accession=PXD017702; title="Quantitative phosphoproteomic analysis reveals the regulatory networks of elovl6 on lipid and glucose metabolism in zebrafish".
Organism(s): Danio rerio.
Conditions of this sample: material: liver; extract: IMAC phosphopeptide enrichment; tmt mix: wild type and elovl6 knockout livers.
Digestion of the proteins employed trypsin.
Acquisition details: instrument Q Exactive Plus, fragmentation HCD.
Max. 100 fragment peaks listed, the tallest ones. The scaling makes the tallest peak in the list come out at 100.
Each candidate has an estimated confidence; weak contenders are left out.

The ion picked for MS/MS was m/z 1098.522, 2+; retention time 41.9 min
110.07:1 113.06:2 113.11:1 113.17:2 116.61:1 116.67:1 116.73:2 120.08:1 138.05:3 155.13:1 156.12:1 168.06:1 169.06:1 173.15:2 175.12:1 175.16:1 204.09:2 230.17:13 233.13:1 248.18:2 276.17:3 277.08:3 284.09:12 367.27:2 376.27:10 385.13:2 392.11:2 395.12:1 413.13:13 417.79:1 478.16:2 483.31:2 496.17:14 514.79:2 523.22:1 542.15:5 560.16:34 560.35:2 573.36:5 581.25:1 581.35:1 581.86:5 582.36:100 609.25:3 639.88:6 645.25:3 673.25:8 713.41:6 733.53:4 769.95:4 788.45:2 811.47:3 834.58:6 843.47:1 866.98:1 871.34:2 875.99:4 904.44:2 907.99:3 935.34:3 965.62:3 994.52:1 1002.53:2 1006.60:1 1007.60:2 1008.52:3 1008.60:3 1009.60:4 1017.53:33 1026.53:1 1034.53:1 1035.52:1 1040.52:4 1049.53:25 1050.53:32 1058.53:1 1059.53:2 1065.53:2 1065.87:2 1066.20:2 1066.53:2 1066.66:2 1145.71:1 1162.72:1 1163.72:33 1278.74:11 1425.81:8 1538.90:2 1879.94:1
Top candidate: [Acetyl]-S[Phospho]GDEM[Oxidation]IFDPTMTK[TMT6plex]K[TMT6plex], 0.99
Monoisotopic mass: 2195.0297 Da; Intensity explained: 43%; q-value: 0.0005; Organism: Danio rerio; Observed mass: 2195.029 Da; Order not fixed by the main ion series: S1-D3
Fragment matches: {"376.27": "y1 +K[TMT6plex]", "733.53": "y2 +K[TMT6plex]", "834.58": "y3 +T", "965.62": "y4 +M", "1066.66": "y5 +T", "1163.72": "y6 +P", "1278.74": "y7 +D", "639.88": "y7^2", "1425.81": "y8 +F", "713.41": "y8^2", "1538.90": "y9 +I", "769.95": "y9^2", "843.47": "y10^2 +M[Oxidation]", "907.99": "y11^2 +E", "1145.71": "y6-H2O", "811.47": "y10-CH4SO^2", "875.99": "y11-CH4SO^2", "169.06": "b2-H3PO4", "284.09": "b3-H3PO4", "413.13": "b4-H3PO4", "560.16": "b5-H3PO4", "673.25": "b6-H3PO4", "935.34": "b8-H3PO4", "1049.53": "precursor-H3PO4^2", "392.11": "int(DEM[Oxidation])", "523.22": "int(M[Oxidation]IFD)", "788.45": "int(PTMTK[TMT6plex])", "120.08": "imm. F", "230.17": "cleaved tag"}